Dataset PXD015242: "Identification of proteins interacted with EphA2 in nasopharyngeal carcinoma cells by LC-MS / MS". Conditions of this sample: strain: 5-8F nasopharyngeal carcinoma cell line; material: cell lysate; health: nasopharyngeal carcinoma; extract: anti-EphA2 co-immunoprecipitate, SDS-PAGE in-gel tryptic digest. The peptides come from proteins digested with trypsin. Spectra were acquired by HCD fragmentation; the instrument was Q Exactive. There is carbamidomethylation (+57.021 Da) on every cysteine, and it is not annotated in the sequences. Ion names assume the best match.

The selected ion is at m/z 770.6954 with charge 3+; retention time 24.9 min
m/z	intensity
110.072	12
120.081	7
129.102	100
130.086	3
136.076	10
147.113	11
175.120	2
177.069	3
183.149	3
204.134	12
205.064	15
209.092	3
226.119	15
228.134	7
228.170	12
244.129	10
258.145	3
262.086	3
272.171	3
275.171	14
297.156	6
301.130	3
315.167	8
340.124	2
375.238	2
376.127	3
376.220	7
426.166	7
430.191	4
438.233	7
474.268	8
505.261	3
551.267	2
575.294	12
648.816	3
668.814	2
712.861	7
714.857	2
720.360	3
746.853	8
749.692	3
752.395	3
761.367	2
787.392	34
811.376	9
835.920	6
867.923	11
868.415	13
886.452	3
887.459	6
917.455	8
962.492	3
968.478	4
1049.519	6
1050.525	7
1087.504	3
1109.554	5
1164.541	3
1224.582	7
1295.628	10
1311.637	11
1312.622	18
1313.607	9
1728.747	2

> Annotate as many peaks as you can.
147.113 is y(1) +K; 275.171 is y(2) +Q; 376.220 is y(3) +T; 505.261 is y(4) +E; 668.814 is y(11)++; 746.853 is y(13)++ +GV; 811.376 is y(14)++ +E; 867.923 is y(15)++ +I; 917.455 is y(16)++ +V; 205.064 is b(2) +M(+15.99)G; 262.086 is b(3) +G; 376.127 is b(4) +N; 129.102 is y(1)-H2O; 130.086 is y(1)-NH3; 258.145 is y(2)-NH3; 244.129 is y(4)-H2O++; 714.857 is y(13)-CH4SO++; 835.920 is y(15)-CH4SO++; 1295.628 is b(13)-CH4SO; 177.069 is a(2)

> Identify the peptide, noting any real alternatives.
M(+15.99)GGNTVIEGVNDRAEM(+15.99)VETQK
Match probability: 99%
Alternative assignments: n/a
Likely interfering peptide: DKADFCIIHYAGK, 2+, precursor 769.38. Ions: 204.134 is y(2); 315.167 is b(3); 430.191 is b(4); 438.233 is y(4); 575.294 is y(5)